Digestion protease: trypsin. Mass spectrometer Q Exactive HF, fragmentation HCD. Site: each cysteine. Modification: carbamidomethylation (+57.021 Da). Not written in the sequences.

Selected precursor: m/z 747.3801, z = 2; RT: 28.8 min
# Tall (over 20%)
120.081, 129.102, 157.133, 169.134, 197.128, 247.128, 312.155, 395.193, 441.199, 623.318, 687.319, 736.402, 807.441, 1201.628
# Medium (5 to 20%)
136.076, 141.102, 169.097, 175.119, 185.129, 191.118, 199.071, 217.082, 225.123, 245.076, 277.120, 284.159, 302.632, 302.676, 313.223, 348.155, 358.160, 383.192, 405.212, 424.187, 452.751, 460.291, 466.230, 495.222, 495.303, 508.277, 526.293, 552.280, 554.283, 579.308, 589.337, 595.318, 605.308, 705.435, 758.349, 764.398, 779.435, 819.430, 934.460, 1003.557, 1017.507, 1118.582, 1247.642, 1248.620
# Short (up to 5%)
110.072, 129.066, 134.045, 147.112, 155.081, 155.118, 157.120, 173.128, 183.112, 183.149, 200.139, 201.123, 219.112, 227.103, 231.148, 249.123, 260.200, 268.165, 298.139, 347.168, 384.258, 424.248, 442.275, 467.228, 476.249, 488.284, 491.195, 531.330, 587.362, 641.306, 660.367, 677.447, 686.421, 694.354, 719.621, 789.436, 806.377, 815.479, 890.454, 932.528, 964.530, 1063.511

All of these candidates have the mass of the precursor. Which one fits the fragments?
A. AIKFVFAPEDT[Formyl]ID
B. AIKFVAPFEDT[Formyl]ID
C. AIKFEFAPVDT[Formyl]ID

It is C, AIKFEFAPVDT[Formyl]ID. Matched ions (b and y): 9 for A, 9 for B and 15 for C.

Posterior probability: 0.90
Peaks accounted for:
- 120.081: immonium F
- 134.045: y1
- 157.133: a2
- 185.129: b2
- 247.128: y2
- 268.165: int. APV
- 312.155: int. PVD
- 313.223: b3
- 348.155: int. EFA
- 358.160: y3-H2O
- 383.192: int. APVD
- 405.212: int. KFE
- 424.187: int. FEF
- 441.199: int. PVDT[Formyl]
- 442.275: b4-H2O
- 452.751: b8++
- 460.291: b4
- 491.195: y4
- 495.222: int. FEFA
- 552.280: int. KFEF
- 554.283: int. PVDT[Formyl]I
- 589.337: b5
- 687.319: y6
- 736.402: b6
- 758.349: y7
- 789.436: b7-H2O
- 807.441: b7
- 1003.557: b9
- 1118.582: b10
- 1247.642: b11